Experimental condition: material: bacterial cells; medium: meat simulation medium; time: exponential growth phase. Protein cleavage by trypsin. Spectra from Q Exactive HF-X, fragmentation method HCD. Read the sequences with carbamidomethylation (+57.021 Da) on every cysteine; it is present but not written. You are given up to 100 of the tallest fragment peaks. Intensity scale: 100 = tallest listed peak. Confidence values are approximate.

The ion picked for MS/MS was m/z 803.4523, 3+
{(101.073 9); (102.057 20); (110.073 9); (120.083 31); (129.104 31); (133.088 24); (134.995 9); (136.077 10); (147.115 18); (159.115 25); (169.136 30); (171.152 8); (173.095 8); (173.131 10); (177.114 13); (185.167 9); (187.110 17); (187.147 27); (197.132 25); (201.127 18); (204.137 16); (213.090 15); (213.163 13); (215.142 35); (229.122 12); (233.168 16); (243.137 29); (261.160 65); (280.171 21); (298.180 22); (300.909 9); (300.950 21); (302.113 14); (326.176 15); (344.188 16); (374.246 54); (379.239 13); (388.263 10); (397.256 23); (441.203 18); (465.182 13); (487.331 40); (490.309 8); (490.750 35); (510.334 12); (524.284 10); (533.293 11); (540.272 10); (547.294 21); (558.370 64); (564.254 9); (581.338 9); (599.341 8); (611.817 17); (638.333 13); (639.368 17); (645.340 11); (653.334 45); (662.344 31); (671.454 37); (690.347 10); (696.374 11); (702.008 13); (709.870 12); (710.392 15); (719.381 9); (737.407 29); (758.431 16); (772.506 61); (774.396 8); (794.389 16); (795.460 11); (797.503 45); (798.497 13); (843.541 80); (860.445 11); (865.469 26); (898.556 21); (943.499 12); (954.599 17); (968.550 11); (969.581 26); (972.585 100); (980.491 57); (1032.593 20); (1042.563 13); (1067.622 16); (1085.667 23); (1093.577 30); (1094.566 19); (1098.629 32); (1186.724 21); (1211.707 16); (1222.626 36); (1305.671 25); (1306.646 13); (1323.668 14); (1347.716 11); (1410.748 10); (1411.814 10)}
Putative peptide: SVTVHNVQDLETLEATLAILGGK - 99%
Formula: C105H178N28O36
Theoretical neutral mass: 2407.2959 Da
Precursor error: +16.3 ppm
Share of listed intensity explained: 62%
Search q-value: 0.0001
Protein's organism: Brochothrix thermosphacta
Observed mass: 2407.335 Da
Order not shown by the fragments: S1-V2, T3-H5
Assignments: 101.073 -> imm(Q); 102.057 -> imm(E); 110.073 -> imm(H); 129.104 -> y_1-H2O; 147.115 -> y_1; 159.115 -> a_2; 173.095 -> int AT; 173.131 -> int VT-CO; 187.110 -> b_2; 187.147 -> int TL-CO; 197.132 -> int TL-H2O; 201.127 -> int VT; 204.137 -> y_2; 215.142 -> int TL; 229.122 -> int DL; 243.137 -> int LE; 261.160 -> y_3; 326.176 -> int LET-H2O; 344.188 -> int LET; 374.246 -> y_4; 487.331 -> y_5; 490.750 -> b_9^2+; 524.284 -> b_5; 547.294 -> b_10^2+; 558.370 -> y_6; 611.817 -> b_11^2+; 638.333 -> b_6; 653.334 -> b_12-H2O^2+; 662.344 -> b_12^2+; 671.454 -> y_7; 709.870 -> b_13-H2O^2+; 737.407 -> b_7; 772.506 -> y_8; 774.396 -> b_14-H2O^2+; 843.541 -> y_9; 860.445 -> b_16-H2O^2+; 865.469 -> b_8; 972.585 -> y_10; 980.491 -> b_9; 1085.667 -> y_11; 1093.577 -> b_10; 1186.724 -> y_12; 1222.626 -> b_11; 1305.671 -> b_12-H2O; 1306.646 -> b_12-NH3; 1323.668 -> b_12; 1411.814 -> y_14-NH3